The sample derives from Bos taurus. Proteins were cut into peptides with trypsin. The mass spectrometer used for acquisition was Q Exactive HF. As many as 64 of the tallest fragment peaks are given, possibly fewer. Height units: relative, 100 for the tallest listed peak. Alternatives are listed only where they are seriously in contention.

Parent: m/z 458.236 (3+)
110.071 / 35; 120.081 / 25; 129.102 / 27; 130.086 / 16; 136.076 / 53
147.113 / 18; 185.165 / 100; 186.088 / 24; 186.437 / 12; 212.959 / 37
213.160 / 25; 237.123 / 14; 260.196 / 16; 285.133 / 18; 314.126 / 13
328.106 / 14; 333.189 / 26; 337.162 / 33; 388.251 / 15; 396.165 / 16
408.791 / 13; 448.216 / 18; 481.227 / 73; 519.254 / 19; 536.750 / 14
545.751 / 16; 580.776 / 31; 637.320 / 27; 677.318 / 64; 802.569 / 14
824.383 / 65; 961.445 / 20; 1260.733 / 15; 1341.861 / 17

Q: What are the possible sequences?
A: VLAQHFSAADASR (confidence 99%)

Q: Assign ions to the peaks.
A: 110.071 -> Imm-H, 120.081 -> Imm-F, 185.165 -> a_2, 213.160 -> b_2, 285.133 -> internal-HF, 333.189 -> y_3, 337.162 -> internal-AQH, 448.216 -> y_4, 481.227 -> y_9(2+), 519.254 -> y_5, 536.750 -> y_10-NH3(2+), 580.776 -> y_11(2+), 637.320 -> y_12(2+), 677.318 -> y_7, 824.383 -> y_8, 961.445 -> y_9

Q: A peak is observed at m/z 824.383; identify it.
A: Ion: y_8. m/z: 824.383. Corresponds to the last 8 residues (FSAADASR), charge 1+.

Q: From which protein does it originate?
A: Ubiquitin-like protein 4A (UBL4A, Q3SZ34), residues 104 to 116.

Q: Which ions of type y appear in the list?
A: y3, y4, y5, y7, y8, y9, y11 and y12.

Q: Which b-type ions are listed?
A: b2.